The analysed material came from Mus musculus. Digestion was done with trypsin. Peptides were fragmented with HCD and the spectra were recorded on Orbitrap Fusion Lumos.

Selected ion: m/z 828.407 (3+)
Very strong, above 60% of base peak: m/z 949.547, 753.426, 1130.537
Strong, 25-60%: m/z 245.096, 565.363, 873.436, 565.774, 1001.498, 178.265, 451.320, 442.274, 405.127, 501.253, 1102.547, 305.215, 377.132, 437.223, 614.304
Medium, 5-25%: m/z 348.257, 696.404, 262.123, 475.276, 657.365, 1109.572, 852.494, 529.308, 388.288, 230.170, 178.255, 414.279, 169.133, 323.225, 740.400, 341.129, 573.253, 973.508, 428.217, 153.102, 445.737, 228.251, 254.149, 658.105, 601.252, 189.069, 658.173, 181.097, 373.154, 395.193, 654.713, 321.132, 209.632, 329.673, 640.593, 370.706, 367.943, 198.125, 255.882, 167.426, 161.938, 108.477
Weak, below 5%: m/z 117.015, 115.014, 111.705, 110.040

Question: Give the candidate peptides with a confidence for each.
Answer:
1. [+304.2071]-HSQTDQEPM[+15.9949]C[+57.0215]PVGMNK[+304.2071] [confident, 99%]

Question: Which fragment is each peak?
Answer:
internal GM	189.069
internal PM[+15.9949]	245.096
internal PVG	254.149
cleaved tag	305.215
b4-H2O 2+	370.706
internal PM[+15.9949]C[+57.0215]	405.127
a1	414.279
b5-H2O 2+	428.217
b5 2+	437.223
b1	442.274
y1	451.320
y6 2+	475.276
b6 2+	501.253
b2	529.308
y2	565.363
b7 2+	565.774
b8 2+	614.304
b3	657.365
y3	696.404
b4-H2O	740.400
y4	753.426
y5	852.494
b5	873.436
y6	949.547
a6	973.508
b6	1001.498
a7	1102.547
y7	1109.572
b7	1130.537